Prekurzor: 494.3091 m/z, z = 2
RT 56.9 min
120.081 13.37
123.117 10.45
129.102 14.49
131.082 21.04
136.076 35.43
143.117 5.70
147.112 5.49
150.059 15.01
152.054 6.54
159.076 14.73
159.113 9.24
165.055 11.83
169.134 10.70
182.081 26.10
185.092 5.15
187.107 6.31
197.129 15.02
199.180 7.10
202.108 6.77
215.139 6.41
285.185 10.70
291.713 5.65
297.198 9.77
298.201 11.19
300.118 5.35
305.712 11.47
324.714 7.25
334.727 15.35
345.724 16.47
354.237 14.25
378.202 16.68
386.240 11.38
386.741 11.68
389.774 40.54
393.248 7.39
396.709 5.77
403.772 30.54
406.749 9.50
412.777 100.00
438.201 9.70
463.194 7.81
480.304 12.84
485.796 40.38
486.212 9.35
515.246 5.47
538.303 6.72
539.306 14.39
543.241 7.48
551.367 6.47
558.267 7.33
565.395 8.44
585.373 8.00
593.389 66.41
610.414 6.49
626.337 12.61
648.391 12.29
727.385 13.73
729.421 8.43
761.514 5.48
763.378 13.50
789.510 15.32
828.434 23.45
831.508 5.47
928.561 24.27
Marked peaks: 136.076 immonium Y, 182.081 y1, 297.198 b5-NH3++, 305.712 b5++, 345.724 b6-NH3++, 354.237 b6++, 378.202 y3, 403.772 b7++, 480.304 b4-NH3, 485.796 prec-NH3++, 593.389 b5-NH3, 610.414 b5, 789.510 b7-NH3, 831.508 y7
First choice: RARLLPVY (confidence 0.90)
Mods: none; Formula: C46H78N14O10; Monoisotopic mass: 986.6025 Da; Precursor error: +1.1 ppm; Explained intensity: 33%; Cleavages seen: 4 of 7; Protein: Adenosine deaminase 2 (ADA2, Q9NZK5); Residues: 246-253; Order not shown by the fragments: A2-L5

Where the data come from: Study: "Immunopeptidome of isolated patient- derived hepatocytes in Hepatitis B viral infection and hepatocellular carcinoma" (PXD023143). The sample comes from Homo sapiens. Sample conditions: extract: HLA-I bound peptides (immunoprecipitation). The analysis was done without digesting the sample with a protease. The instrument in this experiment was Orbitrap Fusion Lumos; ions were fragmented by HCD.